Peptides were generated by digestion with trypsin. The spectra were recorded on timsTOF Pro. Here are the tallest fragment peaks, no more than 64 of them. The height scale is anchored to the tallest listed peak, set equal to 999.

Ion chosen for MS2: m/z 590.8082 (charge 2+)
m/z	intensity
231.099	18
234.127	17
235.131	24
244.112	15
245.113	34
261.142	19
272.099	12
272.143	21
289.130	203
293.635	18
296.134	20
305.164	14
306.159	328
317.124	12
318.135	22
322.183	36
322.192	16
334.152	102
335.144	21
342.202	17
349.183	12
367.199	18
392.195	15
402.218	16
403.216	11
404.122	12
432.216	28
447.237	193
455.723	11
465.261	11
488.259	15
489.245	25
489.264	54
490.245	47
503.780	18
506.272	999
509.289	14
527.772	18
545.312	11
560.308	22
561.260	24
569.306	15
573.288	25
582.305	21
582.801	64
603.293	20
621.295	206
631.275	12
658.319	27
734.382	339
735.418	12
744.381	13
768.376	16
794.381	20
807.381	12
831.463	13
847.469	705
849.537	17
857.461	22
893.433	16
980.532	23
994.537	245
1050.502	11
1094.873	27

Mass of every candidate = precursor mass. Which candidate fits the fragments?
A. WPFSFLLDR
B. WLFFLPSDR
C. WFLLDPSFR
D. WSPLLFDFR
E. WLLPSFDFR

Candidate C. Compare the matched b and y ions: 1 for A, 3 for B, 8 for C, 3 for D and 3 for E.

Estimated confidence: almost certain, 99%
Peaks accounted for: 322.183: y_2 | 506.272: y_4 | 621.295: y_5 | 734.382: y_6 | 847.469: y_7 | 994.537: y_8 | 334.152: b_2 | 447.237: b_3 | 305.164: y_2-NH3 | 392.195: y_3-NH3 | 488.259: y_4-H2O | 489.245: y_4-NH3 | 603.293: y_5-H2O | 489.264: y_8-NH3²⁺ | 306.159: a_2 | 582.305: precursor-NH3²⁺ | 342.202: int. LLD